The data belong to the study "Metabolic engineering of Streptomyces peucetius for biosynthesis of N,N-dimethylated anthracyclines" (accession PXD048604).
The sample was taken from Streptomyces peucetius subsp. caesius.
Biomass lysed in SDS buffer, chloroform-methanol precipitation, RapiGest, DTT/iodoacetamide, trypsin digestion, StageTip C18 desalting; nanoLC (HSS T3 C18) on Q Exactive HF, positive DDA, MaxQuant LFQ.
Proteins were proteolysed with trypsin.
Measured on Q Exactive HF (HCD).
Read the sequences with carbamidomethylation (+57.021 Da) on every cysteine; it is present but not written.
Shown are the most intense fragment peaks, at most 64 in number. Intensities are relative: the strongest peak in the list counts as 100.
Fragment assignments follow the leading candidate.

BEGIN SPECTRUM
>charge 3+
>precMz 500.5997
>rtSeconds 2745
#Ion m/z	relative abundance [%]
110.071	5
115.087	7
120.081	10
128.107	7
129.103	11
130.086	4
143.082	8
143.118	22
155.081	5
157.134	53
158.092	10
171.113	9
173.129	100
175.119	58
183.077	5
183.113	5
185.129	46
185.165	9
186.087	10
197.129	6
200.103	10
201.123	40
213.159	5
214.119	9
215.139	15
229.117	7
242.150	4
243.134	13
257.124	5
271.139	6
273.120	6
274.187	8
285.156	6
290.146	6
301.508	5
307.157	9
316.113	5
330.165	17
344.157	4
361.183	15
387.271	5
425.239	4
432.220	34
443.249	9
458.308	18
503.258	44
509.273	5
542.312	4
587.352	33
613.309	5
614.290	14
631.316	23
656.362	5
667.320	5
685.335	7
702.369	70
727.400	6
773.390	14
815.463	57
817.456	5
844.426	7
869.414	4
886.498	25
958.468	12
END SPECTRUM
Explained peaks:
m/z 175.119: y1 +R
m/z 290.146: y2 +D
m/z 361.183: y3 +A
m/z 432.220: y4 +A
m/z 503.258: y5 +A
m/z 631.316: y6 +Q
m/z 773.390: y8 +AA
m/z 844.426: y9 +A
m/z 958.468: y10 +N
m/z 201.123: b2 +SI
m/z 330.165: b3 +E
m/z 443.249: b4 +L
m/z 656.362: b6 +VN
m/z 727.400: b7 +A
m/z 158.092: y1-NH3
m/z 273.120: y2-NH3
m/z 344.157: y3-NH3
m/z 613.309: y6-H2O
m/z 614.290: y6-NH3
m/z 307.157: y6-H2O++
m/z 183.113: b2-H2O
m/z 425.239: b4-H2O
m/z 173.129: a2
m/z 115.087: AA-CO internal
m/z 143.082: AA internal
m/z 185.165: LV-CO internal
m/z 186.087: NA internal
m/z 200.103: AQ internal
m/z 213.159: LV internal
m/z 214.119: VN internal
m/z 215.139: IE-CO internal
m/z 243.134: IE internal
m/z 257.124: NAA internal
m/z 271.139: AAQ internal
m/z 285.156: VNA internal
Candidate: SIELVNAAAQAAADR
ID confidence: 0.99
Monoisotopic mass: 1498.7740 Da | Error: +2.2 ppm | Explained intensity: 55% | Bond coverage: 12 of 14 | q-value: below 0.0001 | Taxon: Streptomyces peucetius | Neutral mass: 1498.777 Da
Another precursor seems to contribute: LALDEALVR, 2+, precursor 500.30. Ions: b2 185.129, y2 274.187, y3 387.271, y4 458.308, y5 587.352, y7 815.463, y8 886.498